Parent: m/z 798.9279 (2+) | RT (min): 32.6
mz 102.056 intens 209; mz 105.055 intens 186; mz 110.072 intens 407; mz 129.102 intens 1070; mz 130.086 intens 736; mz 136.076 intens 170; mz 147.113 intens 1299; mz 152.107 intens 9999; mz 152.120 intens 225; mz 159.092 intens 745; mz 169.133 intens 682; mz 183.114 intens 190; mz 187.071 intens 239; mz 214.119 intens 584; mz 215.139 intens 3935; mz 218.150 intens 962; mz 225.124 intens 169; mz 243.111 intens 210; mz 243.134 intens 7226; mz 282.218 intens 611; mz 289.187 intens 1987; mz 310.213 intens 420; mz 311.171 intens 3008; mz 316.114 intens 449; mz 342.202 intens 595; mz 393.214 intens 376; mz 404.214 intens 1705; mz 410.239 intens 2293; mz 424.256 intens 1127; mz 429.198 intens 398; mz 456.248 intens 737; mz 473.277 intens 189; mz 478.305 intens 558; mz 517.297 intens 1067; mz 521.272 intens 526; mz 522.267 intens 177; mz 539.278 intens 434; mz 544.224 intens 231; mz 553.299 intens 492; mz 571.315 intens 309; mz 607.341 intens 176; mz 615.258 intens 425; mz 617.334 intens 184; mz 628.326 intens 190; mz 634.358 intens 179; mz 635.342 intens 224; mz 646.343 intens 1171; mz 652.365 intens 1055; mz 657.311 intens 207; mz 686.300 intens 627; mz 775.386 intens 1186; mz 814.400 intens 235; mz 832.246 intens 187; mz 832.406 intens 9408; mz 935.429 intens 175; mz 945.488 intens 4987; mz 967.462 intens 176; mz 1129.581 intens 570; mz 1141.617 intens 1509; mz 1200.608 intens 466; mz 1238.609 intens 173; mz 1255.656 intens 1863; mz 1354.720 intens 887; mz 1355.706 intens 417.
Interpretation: LEVNK[Crotonyl]LGEELDAAK
Certainty: 0.99
PTMs: crotonylation on K5 | Chemical formula: C70H117N17O25 | Monoisotopic mass: 1595.8407 Da | Precursor error: +0.4 ppm | Share of listed intensity explained: 73% | Bonds covered: 12 of 13 | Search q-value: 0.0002 | Precursor neutral mass: 1595.841 Da | Residues whose order the peaks leave open: L1-E2
Fragment annotation: {"y1 +K": 147.113, "y2 +A": 218.150, "y3 +A": 289.187, "y4 +D": 404.214, "y5 +L": 517.297, "y6 +E": 646.343, "y7 +E": 775.386, "y8 +G": 832.406, "y9 +L": 945.488, "y10 +K[Crotonyl]": 1141.617, "y10++": 571.315, "y11 +N": 1255.656, "y11++": 628.326, "y12 +V": 1354.720, "b2 +LE": 243.134, "b3 +V": 342.202, "b4 +N": 456.248, "b5 +K[Crotonyl]": 652.365, "y1-H2O": 129.102, "y1-NH3": 130.086, "y8-H2O": 814.400, "b2-H2O": 225.124, "b5-H2O": 634.358, "b5-NH3": 635.342, "a2": 215.139, "int. GE": 187.071, "int. VN": 214.119, "int. K[Crotonyl]L-CO": 282.218, "int. K[Crotonyl]L": 310.213, "int. NK[Crotonyl]": 311.171, "int. GEE": 316.114, "int. VNK[Crotonyl]": 410.239, "int. NK[Crotonyl]L": 424.256, "int. LGEE": 429.198, "immonium E": 102.056}

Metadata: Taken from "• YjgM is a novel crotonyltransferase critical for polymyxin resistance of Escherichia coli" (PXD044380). Sample source (organism): Escherichia coli. Sample conditions: material: whole-cell protein; genotype: wild type; extract: crotonyl-lysine peptide enrichment. Enzyme used for proteolysis: trypsin. Instrument = Q Exactive; fragmentation = HCD.